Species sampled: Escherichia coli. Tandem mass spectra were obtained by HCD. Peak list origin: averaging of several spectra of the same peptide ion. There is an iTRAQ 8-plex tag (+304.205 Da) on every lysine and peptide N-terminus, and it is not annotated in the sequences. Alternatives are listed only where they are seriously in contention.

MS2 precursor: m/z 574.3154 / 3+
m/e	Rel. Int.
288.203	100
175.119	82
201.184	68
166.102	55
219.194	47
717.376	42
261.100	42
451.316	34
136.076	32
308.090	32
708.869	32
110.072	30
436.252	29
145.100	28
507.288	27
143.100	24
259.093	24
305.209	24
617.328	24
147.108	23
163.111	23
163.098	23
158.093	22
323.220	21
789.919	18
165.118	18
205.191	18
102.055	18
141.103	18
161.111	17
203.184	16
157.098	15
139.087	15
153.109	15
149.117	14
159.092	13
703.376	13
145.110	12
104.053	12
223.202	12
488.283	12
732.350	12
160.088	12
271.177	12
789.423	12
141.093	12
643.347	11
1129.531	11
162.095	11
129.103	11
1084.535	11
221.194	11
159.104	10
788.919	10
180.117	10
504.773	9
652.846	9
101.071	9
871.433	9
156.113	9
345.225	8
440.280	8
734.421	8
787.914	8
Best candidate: MALGGVRDEAEIR, 0.99
Modified residues: only the fixed ones; Formula: C65[13C]7H125N22[15N]O23S; Calculated mass: 1719.9245 Da; Stretches of unproven order: L3-G5, V6-R7
Assignments: immonium E = 102.055 | immonium M = 104.053 | y1-NH3 = 158.093 | y1 = 175.119 | y2-NH3 = 271.177 | y2 = 288.203 | whole tag = 305.209 | b1 = 436.252 | y4 = 488.283 | b2 = 507.288 | y5 = 617.328 | y12++ = 643.347 | b10++ = 652.846 | b11-NH3++ = 708.869 | b11++ = 717.376 | y6 = 732.350 | b5 = 734.421 | y7-NH3 = 871.433 | y10-NH3 = 1084.535